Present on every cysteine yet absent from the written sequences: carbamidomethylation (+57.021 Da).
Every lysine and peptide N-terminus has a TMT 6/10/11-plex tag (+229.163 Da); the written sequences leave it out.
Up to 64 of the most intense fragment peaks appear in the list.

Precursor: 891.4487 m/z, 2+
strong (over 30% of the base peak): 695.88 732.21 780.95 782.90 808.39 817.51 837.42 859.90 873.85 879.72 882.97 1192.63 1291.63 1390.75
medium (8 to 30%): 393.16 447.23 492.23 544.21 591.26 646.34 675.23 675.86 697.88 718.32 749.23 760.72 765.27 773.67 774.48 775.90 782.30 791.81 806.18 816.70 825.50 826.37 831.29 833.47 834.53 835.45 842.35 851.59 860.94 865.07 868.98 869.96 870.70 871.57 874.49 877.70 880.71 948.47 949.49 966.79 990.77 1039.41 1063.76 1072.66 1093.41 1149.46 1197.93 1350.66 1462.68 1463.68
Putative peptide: CGPPPPIDNGDITSL (medium, 80%); else other (very low, 20%)
Observed mass: 1780.883 Da
What each peak is: 447.23 b2, 544.21 b3, 817.51 b6-H2O, 834.53 y8, 835.45 b6, 948.47 b7, 1462.68 b12

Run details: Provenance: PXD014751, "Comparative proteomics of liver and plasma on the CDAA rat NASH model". The sample originates from Rattus norvegicus. Experimental condition: strain: Han Wistar (RjHan:WI); time: 12 weeks on diet; diet: CDAA and CSAA animals mixed in one TMT plex. Protease: trypsin. Precursors were fragmented using CID; instrument: Orbitrap Fusion Lumos. Low-resolution MS/MS; allow 0.5 m/z on fragment masses.